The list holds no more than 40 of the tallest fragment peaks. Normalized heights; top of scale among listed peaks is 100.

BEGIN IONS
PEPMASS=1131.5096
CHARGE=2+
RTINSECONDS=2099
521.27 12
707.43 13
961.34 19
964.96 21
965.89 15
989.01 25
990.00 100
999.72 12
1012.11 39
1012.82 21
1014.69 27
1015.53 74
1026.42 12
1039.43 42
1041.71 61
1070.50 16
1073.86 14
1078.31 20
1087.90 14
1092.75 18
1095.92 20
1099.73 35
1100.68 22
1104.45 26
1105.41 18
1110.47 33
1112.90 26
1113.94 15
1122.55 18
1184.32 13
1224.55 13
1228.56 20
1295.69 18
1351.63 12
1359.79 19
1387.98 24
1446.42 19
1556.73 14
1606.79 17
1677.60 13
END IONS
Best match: ALVGPFAC[Carbamidomethyl]SMDMAGM[Oxidation]SVTLC[Carbamidomethyl]K (confidence 70%) or ALVGPFAC[Carbamidomethyl]SMDM[Oxidation]AGMSVTLC[Carbamidomethyl]K (confidence 30%)
Localization is not certain.
Neutral mass: 2261.005 Da
Peak annotations for the first candidate:
521.27 y(4)
707.43 y(6)
961.34 y(17) 2+
990.00 y(18) 2+
1039.43 y(19) 2+
1095.92 y(20) 2+
1122.55 prec-H2O 2+
1228.56 y(11)
1351.63 b(13)
1359.79 y(12)
1446.42 y(13)
1606.79 y(14)
1677.60 y(15)

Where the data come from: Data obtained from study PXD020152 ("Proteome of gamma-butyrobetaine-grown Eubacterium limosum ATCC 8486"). The sample was prepared from Eubacterium limosum. Sample details: strain: ATCC 8486; genome: CP019962.1; material: cells; treatment: gamma-butyrobetaine as growth substrate; dose: 50 mM; medium: defined anaerobic low salt medium. enzyme=trypsin. Source instrument: Orbitrap Fusion. Fragment tolerance: 0.5 m/z.